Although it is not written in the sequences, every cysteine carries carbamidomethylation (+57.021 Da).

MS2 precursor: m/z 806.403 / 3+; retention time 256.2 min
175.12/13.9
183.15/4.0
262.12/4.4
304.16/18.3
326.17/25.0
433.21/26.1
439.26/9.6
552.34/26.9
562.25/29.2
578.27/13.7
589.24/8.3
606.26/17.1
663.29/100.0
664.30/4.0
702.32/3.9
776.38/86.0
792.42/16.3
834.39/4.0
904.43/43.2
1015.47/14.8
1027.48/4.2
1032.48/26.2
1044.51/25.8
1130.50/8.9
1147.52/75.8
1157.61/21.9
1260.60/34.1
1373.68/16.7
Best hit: ASFNWIDPLLLDQQLTEEER
How sure: confident, 99%
Calculated monoisotopic mass: 2416.1911 Da | Share of listed intensity explained: 99% | From protein: glutaryl-CoA dehydrogenase (ETF) (gcdH, Q88RH2) | Position in protein: 5-24 | Protein's organism: Pseudomonas putida | Measured neutral mass: 2416.187 Da | Order taken from the database: A1-W5, I6-D7, P8-L9
Peak identities:
| m/z | ion |
|---|---|
| 175.12 | y1+ |
| 262.12 | int FN |
| 304.16 | y2+ |
| 326.17 | int IDP |
| 433.21 | y3+ |
| 439.26 | int IDPL |
| 552.34 | int PLLLD |
| 562.25 | y4+ |
| 578.27 | a5+ |
| 589.24 | b5-NH3+ |
| 606.26 | b5+ |
| 663.29 | y5+ |
| 702.32 | b6-NH3+ |
| 776.38 | y6+ |
| 792.42 | y13++ |
| 834.39 | b7+ |
| 904.43 | y7+ |
| 1015.47 | y8-NH3+ |
| 1027.48 | b9-NH3+ |
| 1032.48 | y8+ |
| 1044.51 | b9+ |
| 1130.50 | y9-NH3+ |
| 1147.52 | y9+ |
| 1157.61 | b10+ |
| 1260.60 | y10+ |
| 1373.68 | y11+ |

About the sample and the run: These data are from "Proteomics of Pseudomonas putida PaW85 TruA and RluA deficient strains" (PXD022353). Taxon: Pseudomonas putida KT2440. Experimental condition: strain: PaW85 (KT2440 isogenic); material: whole cells; genotype: truA deletion; medium: M9 glucose + casamino acids; time: mid-log phase. Digested with trypsin. Instrument of acquisition: LTQ Orbitrap XL.